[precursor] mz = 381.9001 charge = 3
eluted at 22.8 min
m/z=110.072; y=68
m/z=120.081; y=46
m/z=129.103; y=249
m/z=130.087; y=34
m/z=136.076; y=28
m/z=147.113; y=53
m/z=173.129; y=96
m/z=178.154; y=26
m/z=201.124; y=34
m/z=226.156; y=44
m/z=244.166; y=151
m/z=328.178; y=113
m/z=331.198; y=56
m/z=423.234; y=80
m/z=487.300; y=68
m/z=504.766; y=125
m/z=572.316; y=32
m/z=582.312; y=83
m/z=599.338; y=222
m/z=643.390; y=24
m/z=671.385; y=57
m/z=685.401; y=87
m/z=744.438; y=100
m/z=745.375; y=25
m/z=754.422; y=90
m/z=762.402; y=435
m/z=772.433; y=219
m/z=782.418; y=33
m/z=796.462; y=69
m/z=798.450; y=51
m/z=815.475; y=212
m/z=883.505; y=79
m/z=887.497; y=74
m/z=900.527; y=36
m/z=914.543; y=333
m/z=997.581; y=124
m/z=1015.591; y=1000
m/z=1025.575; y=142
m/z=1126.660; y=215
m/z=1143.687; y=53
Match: KTVSRIQSPK
Reliability: confident, 99%
Runners-up: none in contention
Modified residues: none | Molecular formula: C49H90N16O15 | Theoretical neutral mass: 1142.6772 Da | Precursor error: +1.1 ppm | Backbone bonds with an ion: 6 of 9 | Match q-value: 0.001 | Protein's organism: Homo sapiens | Neutral mass: 1142.678 Da
Peak annotations:
129.103 → y(1)-H2O
130.087 → y(1)-NH3
147.113 → y(1)
173.129 → int(TV-CO)
201.124 → int(TV)
226.156 → y(2)-H2O
244.166 → y(2)
331.198 → y(3)
796.462 → b(7)-NH3
798.450 → y(7)-NH3
815.475 → y(7)
883.505 → b(8)-NH3
900.527 → b(8)
914.543 → y(8)
997.581 → b(9)
1015.591 → y(9)
1143.687 → prec

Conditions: This sample is of Homo sapiens origin. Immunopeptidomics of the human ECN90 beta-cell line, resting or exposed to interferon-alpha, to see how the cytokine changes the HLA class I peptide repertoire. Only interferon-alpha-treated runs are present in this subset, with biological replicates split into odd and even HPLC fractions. HLA-I immunoprecipitation with W6/32 antibody, peptides eluted in 10% acetic acid, fractionated by RP-HPLC (odd/even pools), analysed on Ultimate 3000 RSLCnano with Fusion Lumos, C18 column, DDA, label-free. The sample: strain: ECN90 beta-cell line; material: pancreatic beta cells; treatment: interferon-alpha; fraction: odd HPLC fractions pool. Protease treatment was omitted before the peptides were measured.